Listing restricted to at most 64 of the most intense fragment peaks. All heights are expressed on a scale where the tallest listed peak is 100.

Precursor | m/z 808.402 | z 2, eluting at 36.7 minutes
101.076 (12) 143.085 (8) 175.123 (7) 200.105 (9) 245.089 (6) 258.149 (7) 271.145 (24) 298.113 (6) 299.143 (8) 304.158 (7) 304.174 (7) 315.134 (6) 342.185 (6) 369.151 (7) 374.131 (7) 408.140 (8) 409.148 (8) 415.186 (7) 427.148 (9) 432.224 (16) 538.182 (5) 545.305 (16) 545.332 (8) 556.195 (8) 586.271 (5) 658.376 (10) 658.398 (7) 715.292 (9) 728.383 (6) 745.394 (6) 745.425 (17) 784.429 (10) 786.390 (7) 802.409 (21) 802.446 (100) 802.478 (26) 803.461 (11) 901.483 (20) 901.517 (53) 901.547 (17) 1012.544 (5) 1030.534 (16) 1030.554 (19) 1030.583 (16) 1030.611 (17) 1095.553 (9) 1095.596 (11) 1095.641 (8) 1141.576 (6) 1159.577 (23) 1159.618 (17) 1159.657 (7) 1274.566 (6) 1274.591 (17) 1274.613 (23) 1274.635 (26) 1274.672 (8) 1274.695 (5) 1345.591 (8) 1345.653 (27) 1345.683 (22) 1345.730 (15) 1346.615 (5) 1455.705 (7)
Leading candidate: AAQADEEVGSLLQER
How sure: 99%
Cleavages seen: 13 of 14; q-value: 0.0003; From protein: Putative sugar phosphate/phosphate translocator (At5g25400_1, A0A3L6DPI4); Residues: 331-345; Species: Zea mays; Order not shown by the fragments: none
Annotation:
  143.085 b2
  175.123 y1
  200.105 int(AQ)
  258.149 int(GSL)
  271.145 b3
  304.158 y2
  315.134 int(QAD)
  342.185 b4
  415.186 y3-NH3
  432.224 y3
  545.305 y4
  586.271 b6
  658.398 y5
  715.292 b7
  728.383 y6-NH3
  745.425 y6
  784.429 y7-H2O
  802.446 y7
  803.461 y7 M+1
  901.517 y8
  1012.544 y9-H2O
  1030.554 y9
  1141.576 y10-H2O
  1159.577 y10
  1274.613 y11
  1345.653 y12
  1455.705 y13-H2O

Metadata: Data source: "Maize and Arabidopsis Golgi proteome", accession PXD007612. Species in the dataset: Arabidopsis thaliana and Zea mays. Proteolysis: trypsin. The measurements were made on TripleTOF 5600.